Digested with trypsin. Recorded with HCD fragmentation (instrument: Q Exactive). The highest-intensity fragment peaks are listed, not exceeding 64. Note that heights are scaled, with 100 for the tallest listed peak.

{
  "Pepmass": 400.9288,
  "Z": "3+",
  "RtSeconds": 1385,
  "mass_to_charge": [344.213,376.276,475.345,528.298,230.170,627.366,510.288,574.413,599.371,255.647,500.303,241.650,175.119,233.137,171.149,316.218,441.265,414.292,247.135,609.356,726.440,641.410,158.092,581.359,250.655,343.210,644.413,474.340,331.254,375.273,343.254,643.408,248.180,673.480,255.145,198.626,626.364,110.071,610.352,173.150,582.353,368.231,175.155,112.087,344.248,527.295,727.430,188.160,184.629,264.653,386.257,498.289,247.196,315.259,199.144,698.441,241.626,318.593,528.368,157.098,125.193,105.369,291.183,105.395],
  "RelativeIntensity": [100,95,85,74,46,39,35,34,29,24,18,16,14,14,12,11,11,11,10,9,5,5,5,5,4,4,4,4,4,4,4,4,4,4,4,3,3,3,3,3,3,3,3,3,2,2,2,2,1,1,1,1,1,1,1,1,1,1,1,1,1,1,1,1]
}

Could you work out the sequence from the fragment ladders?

The precursor, m/z 400.9288 with charge state 3+, has neutral mass 1199.765 Da.

Take water plus a proton (19.018) as the start and read the y series from the C-terminus:
y1 376.276: +357.258 = K(+229.16)
y2 475.345: +99.069 = V
y3 574.413: +99.068 = V
y4 673.480: +99.067 = V
Step from the last y ion to MH+: 527.29 = a stretch of undetermined residues

We read the b series from the N-terminus, starting from a proton (1.007):
b1 344.213: +343.206 = N with the terminal +229.16
b2 441.265: +97.052 = P
b3 528.298: +87.033 = S
b4 627.366: +99.068 = V
b5 726.440: +99.074 = V
Gap from the last b ion to MH+ - H2O: 456.32 = a gap that may be K(+229.16) + V (this step gives no order)

Peptide: [TMT6plex]-NPSVVVK[TMT6plex] | calculated mass: 1199.764 Da.

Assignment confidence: near certain
Peak labels: 171.149 (internal VV-CO); 199.144 (internal VV); 230.170 (tag ion); 316.218 (a1); 344.213 (b1); 376.276 (y1); 441.265 (b2); 475.345 (y2); 500.303 (a3); 510.288 (b3-H2O); 528.298 (b3); 574.413 (y3); 599.371 (a4); 609.356 (b4-H2O); 627.366 (b4); 673.480 (y4); 698.441 (a5); 726.440 (b5)